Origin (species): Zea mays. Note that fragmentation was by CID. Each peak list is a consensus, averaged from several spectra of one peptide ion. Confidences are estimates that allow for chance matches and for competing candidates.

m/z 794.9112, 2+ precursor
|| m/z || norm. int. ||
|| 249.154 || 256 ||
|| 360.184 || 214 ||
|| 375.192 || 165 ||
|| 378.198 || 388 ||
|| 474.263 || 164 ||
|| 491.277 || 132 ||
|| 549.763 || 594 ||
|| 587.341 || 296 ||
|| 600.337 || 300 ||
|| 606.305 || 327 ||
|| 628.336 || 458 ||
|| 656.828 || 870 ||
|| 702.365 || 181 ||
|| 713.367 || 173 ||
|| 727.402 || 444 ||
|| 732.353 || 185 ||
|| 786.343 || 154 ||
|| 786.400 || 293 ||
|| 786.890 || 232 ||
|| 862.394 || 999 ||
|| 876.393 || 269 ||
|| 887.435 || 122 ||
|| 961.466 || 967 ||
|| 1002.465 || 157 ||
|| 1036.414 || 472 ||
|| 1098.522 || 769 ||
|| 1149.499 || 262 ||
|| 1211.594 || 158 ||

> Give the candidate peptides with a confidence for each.
YITLHVC[+57.0215]DLVAER
Estimated confidence: 99%

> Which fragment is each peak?
862.394: y7 | 961.466: y8 | 656.828: y11^2 | 1098.522: y9 | 549.763: y9^2 | 628.336: b5 | 727.402: b6 | 378.198: b3 | 606.305: y10^2 | 600.337: a5 | 587.341: y5 | 249.154: a2 | 360.184: b3-H2O | 702.365: y6 | 713.367: y12^2 | 375.192: y3 | 474.263: y4 | 1211.594: y10 | 1002.465: b8 | 491.277: b4 | 887.435: b7